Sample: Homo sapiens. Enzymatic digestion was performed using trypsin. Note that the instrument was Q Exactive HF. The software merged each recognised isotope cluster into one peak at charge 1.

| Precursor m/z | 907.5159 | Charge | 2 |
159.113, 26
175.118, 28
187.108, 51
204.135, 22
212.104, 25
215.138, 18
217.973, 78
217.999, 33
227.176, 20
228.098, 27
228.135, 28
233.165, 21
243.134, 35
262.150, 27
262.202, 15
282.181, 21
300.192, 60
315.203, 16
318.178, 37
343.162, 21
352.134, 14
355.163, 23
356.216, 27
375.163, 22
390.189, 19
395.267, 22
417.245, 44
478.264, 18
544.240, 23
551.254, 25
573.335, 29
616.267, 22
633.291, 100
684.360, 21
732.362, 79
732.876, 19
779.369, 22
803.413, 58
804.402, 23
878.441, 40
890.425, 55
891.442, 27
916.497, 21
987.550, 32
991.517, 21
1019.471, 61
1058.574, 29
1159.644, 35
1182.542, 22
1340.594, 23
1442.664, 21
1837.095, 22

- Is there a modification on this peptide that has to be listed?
  Nope.

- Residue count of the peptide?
  It contains 18 residues.

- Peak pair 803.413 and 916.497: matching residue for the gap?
  The two peaks differ by 113.084; this matches leucine or isoleucine (L/I), residue mass 113.084.

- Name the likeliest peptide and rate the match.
  SVLLELTAALTEGVVNGK (99%)

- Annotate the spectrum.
  159.11,a2
187.11,b2
204.14,y2
282.18,b3-H2O
300.19,b3
318.18,y3
356.22,int(LLE)
395.27,b4-H2O
417.25,y4
573.34,y6
684.36,y7-H2O
803.41,y8
916.50,y9
987.55,y10
1058.57,y11
1159.64,y12

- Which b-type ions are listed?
  b2 and b3.

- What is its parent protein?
  GTPase Era, mitochondrial (ERAL1, O75616), residues 245 to 262.